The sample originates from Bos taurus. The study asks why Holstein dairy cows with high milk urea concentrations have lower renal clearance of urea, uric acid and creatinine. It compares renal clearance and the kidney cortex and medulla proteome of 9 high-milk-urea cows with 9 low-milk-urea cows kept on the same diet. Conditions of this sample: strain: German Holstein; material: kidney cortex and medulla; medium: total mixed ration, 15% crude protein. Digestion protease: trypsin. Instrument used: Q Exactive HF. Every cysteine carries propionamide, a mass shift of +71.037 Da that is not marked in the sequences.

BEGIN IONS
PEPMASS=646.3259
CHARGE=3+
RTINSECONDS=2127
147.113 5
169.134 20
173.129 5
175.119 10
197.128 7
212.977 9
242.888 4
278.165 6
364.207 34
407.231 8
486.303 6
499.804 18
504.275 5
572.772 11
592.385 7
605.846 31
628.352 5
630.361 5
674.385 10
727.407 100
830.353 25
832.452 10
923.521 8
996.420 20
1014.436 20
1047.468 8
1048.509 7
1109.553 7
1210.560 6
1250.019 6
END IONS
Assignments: {"y1 +R": 175.119, "y4 +PTL": 486.303, "y6 +GS": 630.361, "y7 +P": 727.407, "y7++": 364.207, "y9 +PV": 923.521, "b7": 830.353, "b9 +PS": 1014.436, "b11 +PV": 1210.560, "y5-H2O++": 278.165, "b9-H2O": 996.420, "internal PV-CO": 169.134, "internal PV": 197.128}
Best match: KENEEAEPSPVPGSPTLR
How sure: 90%
Lower-ranked matches: none
Mods: none
Elemental formula: C82H133N23O31
Monoisotopic mass: 1935.9538 Da
Share of listed intensity explained: 63%
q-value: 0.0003
Species: Bos taurus